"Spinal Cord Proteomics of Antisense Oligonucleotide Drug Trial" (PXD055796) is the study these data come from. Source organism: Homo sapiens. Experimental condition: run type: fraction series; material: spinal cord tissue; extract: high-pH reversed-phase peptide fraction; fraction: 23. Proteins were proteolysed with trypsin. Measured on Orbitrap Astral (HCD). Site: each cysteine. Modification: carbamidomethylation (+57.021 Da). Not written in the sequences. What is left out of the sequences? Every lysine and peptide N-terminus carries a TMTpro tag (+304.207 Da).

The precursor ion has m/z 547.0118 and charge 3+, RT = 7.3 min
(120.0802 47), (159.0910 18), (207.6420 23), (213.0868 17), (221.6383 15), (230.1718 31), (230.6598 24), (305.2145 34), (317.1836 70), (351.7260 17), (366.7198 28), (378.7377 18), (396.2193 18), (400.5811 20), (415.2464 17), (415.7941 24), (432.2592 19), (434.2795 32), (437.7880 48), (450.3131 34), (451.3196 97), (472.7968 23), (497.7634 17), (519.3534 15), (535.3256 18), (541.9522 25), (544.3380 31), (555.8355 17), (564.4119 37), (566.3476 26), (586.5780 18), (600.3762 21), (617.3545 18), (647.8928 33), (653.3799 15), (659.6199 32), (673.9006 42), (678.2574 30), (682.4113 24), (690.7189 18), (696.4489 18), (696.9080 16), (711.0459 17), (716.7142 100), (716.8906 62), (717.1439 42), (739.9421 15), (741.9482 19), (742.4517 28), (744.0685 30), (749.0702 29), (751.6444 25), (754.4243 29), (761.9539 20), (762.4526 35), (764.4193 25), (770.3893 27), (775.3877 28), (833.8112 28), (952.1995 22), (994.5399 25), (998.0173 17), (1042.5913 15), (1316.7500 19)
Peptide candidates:
1) RGDVLVMLK - 90%
Elemental formula: C61[13C]14H133N15[15N]4O18S
Calculated monoisotopic mass: 1638.0148 Da
Mass error: -0.7 ppm
Explained intensity: 14%
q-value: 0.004
Taxon: Homo sapiens
Annotation:
305.2145,tag ion
317.1836,b3(2+)
366.7198,b4(2+)
451.3196,y1
472.7968,b6(2+)